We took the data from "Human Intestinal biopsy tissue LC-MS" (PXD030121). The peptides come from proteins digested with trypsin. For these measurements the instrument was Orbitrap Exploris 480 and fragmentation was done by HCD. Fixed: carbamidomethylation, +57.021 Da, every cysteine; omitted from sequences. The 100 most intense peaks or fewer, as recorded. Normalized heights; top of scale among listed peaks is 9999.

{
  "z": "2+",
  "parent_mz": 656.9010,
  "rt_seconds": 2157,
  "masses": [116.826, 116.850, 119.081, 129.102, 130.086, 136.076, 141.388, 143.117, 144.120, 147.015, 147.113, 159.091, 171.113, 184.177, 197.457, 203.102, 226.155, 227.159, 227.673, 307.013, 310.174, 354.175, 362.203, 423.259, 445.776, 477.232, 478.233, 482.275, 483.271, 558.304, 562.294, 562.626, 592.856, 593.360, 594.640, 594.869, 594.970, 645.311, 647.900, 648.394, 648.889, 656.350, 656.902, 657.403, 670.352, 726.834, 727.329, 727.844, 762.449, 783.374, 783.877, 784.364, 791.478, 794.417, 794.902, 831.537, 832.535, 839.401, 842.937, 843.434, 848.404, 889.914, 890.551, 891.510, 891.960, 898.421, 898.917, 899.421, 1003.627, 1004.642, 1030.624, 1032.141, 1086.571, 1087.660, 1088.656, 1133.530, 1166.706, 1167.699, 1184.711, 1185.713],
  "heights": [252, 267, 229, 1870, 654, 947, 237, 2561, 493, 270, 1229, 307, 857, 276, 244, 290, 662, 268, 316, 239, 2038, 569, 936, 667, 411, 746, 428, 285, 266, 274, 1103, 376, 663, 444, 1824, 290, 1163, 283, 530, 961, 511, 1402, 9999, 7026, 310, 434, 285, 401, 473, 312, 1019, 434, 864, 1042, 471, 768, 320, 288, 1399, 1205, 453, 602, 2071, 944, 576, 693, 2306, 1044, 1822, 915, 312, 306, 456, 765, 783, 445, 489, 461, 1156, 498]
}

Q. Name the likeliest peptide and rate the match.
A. KPGQAPVLVIYK (confident)

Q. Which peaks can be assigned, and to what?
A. precursor 2+ at 656.902, precursor 2+ iso1 at 657.403, b9 at 890.551, y2 at 310.174, y1-H2O at 129.102, b10 at 1003.627, y1 at 147.113, y11 at 1184.711, b6-NH3 at 562.294, precursor-NH3 2+ at 648.394, imm. Y at 136.076, b8 at 791.478, y10 iso1 at 1088.656, y7 at 831.537, y10 at 1087.660, y3 at 423.259, y11 2+ at 592.856, b2 at 226.155, y1-NH3 at 130.086, int. PGQA at 354.175, precursor-H2O 2+ at 647.900, precursor-NH3 2+ iso1 at 648.889, y11 iso1 at 1185.713, b11 at 1166.706, y11 2+ iso1 at 593.360, b9 2+ at 445.776, y7 iso1 at 832.535, y9 at 1030.624, b5 at 482.275

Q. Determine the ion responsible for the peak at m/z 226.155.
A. m/z 226.155 is assigned as b2, that is, the first 2 residues (KP), charge 1+.

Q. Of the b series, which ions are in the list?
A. b2, b5, b8, b9, b10 and b11.

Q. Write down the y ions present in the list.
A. y1, y2, y3, y7, y9, y10 and y11.

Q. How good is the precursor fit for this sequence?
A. The calculated m/z comes out at 656.9030, for an error of -3.1 ppm.